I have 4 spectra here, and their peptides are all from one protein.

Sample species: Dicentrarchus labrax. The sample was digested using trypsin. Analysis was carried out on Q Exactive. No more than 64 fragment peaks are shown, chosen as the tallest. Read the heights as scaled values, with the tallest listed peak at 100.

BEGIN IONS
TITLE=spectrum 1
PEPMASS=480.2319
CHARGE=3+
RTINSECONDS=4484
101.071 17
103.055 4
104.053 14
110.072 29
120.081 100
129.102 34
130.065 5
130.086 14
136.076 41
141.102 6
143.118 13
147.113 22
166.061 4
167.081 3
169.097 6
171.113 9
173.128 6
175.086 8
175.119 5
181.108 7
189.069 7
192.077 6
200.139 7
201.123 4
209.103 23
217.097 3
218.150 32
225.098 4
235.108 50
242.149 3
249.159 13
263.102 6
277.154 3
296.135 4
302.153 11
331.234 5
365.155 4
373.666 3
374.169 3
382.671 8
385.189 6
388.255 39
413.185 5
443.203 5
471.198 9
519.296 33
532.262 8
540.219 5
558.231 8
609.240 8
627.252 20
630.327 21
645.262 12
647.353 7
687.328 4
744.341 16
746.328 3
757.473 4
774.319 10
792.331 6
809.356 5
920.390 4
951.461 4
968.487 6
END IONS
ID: DFAHSSFQMGLAK
Reliability: 0.99
Matched peaks:
  120.081 immonium F
  235.108 a2
  388.255 y4
  129.102 y1-H2O
  519.296 y5
  218.150 y2
  110.072 immonium H
  209.103 int AH
  147.113 y1
  630.327 y6-NH3
  627.252 b6-H2O
  101.071 immonium Q
  104.053 immonium M
  130.086 y1-NH3
  143.118 int GL-CO
  645.262 b6
  302.153 int MGL
  774.319 b7-H2O
  171.113 int GL
  471.198 b4
  558.231 b5
  200.139 y2-H2O
  647.353 y6
  189.069 int MG
  181.108 int AH-CO
  968.487 y9
  263.102 b2
  792.331 b7
  331.234 y3
  540.219 b5-H2O
  443.203 a4
  951.461 y9-NH3
  201.123 y2-NH3
  920.390 b8
  296.135 int AHS
  225.098 int HS
  242.149 int GLA

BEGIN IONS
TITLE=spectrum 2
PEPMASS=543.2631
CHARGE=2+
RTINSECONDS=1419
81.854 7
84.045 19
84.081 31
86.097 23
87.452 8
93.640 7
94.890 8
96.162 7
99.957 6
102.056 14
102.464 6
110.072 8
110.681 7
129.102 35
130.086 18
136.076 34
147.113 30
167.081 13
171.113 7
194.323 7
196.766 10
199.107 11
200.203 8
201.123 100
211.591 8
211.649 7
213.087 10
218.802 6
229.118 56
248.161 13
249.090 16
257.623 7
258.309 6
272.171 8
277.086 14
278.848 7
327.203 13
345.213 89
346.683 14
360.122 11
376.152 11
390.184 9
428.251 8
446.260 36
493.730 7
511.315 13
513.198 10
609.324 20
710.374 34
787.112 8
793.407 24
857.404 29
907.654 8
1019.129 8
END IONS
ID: VEM(ox)TYTPTK
Reliability: 0.99
Matched peaks:
  201.123 a2
  345.213 y3
  229.118 b2
  446.260 y4
  129.102 y1-H2O
  136.076 immonium Y
  710.374 y6
  84.081 immonium K-NH3
  147.113 y1
  857.404 y7
  793.407 y7-CH4SO
  609.324 y5
  84.045 immonium E-H2O
  130.086 y1-NH3
  249.090 int M(ox)T
  102.056 immonium E
  277.086 int EM(ox)
  346.683 y6-H2O²⁺
  327.203 y3-H2O
  248.161 y2
  199.107 int TP
  376.152 b3
  513.198 int M(ox)TYT
  428.251 y4-H2O
  171.113 int TP-CO
  493.730 y8²⁺

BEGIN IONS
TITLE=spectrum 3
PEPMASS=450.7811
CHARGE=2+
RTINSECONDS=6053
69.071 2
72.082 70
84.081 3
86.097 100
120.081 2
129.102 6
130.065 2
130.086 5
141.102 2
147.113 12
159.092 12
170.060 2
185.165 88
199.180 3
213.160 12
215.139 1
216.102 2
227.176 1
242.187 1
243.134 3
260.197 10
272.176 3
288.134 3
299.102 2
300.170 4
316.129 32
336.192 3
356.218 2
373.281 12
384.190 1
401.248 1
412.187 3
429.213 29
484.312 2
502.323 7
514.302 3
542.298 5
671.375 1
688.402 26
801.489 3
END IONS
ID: VIWELIK
Reliability: 0.99
Matched peaks:
  86.097 immonium L/I
  185.165 a2
  72.082 immonium V
  316.129 int WE
  429.213 int IWE
  688.402 y5
  159.092 immonium W
  213.160 b2
  147.113 y1
  373.281 y3
  260.197 y2
  502.323 y4
  129.102 y1-H2O
  130.086 y1-NH3
  542.298 int IWEL
  300.170 int IW
  801.489 y6
  84.081 immonium K-NH3
  336.192 y5-NH3²⁺
  243.134 int EL
  272.176 int IW-CO
  199.180 int LI-CO
  288.134 int WE-CO
  484.312 y4-H2O
  356.218 int ELI
  215.139 int EL-CO
  242.187 y2-H2O
  227.176 int LI
  401.248 y6²⁺
  671.375 y5-NH3

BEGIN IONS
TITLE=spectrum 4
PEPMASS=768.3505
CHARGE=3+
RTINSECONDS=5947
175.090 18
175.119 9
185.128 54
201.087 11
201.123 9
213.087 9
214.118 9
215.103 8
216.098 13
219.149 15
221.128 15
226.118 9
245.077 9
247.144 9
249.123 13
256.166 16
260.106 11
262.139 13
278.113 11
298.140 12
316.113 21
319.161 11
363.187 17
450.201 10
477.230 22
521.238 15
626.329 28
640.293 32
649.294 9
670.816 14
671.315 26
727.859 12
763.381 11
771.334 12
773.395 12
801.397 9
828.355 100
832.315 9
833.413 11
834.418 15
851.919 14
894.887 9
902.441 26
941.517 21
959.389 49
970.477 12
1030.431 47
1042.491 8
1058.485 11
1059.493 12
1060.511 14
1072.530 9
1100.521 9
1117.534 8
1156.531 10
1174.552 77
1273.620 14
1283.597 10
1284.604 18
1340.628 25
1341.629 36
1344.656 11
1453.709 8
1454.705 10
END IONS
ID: FVIHEFEGTGGVAMGMYNTDK
Reliability: 0.99
Matched peaks:
  828.355 y7
  1174.552 b11
  959.389 y8
  1030.431 y9
  640.293 y5
  626.329 b5
  902.441 b7
  477.230 y4
  363.187 y3
  219.149 a2
  1060.511 b9
  1273.620 b12
  216.098 int NT
  262.139 y2
  771.334 y6
  773.395 b6
  260.106 int AMG
  278.113 int YN
  1344.656 b13
  1156.531 b11-H2O
  214.118 int GGV
  247.144 b2
  894.887 y17-H2O²⁺
  1042.491 b9-H2O
  1117.534 b10

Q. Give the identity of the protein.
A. Isocitrate dehydrogenase [NADP] (idh1, A0A8C4IYQ0).

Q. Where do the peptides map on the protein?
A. VIWELIK (38-44), VEMTYTPTK (169-177), FVIHEFEGTGGVAMGMYNTDK (183-203), DFAHSSFQMGLAK (207-219).

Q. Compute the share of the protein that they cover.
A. The covered part amounts to 50 of 431 residues (12%).